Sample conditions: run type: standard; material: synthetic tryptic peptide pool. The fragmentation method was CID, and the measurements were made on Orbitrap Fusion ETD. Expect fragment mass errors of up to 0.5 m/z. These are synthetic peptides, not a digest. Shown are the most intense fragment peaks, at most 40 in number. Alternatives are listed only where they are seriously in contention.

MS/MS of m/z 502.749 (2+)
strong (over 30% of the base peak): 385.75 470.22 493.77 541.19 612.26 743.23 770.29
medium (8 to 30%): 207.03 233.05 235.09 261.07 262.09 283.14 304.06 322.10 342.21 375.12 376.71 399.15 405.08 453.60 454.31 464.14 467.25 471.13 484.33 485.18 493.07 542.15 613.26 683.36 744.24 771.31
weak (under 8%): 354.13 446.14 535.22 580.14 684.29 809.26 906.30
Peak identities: 262.09 y2 +SR, 399.15 y3 +H, 470.22 y4 +A, 541.19 y5 +A, 612.26 y6 +A, 683.36 y7 +A, 342.21 y7++, 770.29 y8 +S, 385.75 y8++, 467.25 y9++ +Y, 235.09 b2 +AY, 322.10 b3 +S, 464.14 b5 +AA, 535.22 b6 +A, 743.23 b8 +AH, 304.06 b3-H2O, 375.12 b4-H2O, 446.14 b5-H2O, 207.03 a2, 493.77 precursor-H2O++, 471.13 y4 M+1, 542.15 y5 M+1, 613.26 y6 M+1, 684.29 y7 M+1, 744.24 b8 M+1, 771.31 y8 M+1
Top candidate: AYSAAAAHSR, 0.99
Modifications: none
Formula: C42H65N15O14
Bond coverage: 8 of 9
Peptide ends: one end was not made by the enzyme
Residues the ladder does not order: S9-R10